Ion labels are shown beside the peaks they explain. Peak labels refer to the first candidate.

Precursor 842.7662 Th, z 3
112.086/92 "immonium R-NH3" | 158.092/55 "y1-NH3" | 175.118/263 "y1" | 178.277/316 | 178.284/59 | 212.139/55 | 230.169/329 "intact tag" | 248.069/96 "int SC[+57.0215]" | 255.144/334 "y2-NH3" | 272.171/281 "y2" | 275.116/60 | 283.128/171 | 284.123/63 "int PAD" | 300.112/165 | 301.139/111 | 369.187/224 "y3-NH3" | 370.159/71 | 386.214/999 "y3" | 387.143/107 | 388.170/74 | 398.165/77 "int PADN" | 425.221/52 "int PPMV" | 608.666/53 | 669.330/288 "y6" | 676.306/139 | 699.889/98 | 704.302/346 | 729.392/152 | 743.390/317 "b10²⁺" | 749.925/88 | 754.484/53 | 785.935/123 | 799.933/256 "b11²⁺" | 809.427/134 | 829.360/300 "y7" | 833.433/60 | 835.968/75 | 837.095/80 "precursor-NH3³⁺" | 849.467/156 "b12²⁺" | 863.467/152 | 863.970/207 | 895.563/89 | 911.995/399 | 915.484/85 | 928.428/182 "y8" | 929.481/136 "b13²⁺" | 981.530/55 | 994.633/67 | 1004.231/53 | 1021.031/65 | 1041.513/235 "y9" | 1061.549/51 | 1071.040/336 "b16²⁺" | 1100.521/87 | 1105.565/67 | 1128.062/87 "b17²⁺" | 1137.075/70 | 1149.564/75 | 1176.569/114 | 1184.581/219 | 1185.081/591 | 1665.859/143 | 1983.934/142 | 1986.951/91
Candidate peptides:
#1 [+229.1629]-SLSC[+57.0215]RPPMVK[+100.0160]LVC[+57.0215]PADNPR | outside chance, 30%
Observed mass: 2525.277 Da

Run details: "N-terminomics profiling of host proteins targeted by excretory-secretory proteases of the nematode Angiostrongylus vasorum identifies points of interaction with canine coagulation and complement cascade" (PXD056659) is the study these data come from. Species listed for the study: Canis lupus familiaris and Angiostrongylus vasorum. Sample details: material: plasma (citrate); health: healthy; tmt channels: Angiostrongylus vasorum ESP-treated and PBS control, 5 dogs each; extract: post-polymer N-terminal peptides (TAILS). The peptides result from digestion with trypsin. The instrument was Orbitrap Fusion Lumos, and the fragmentation method was HCD.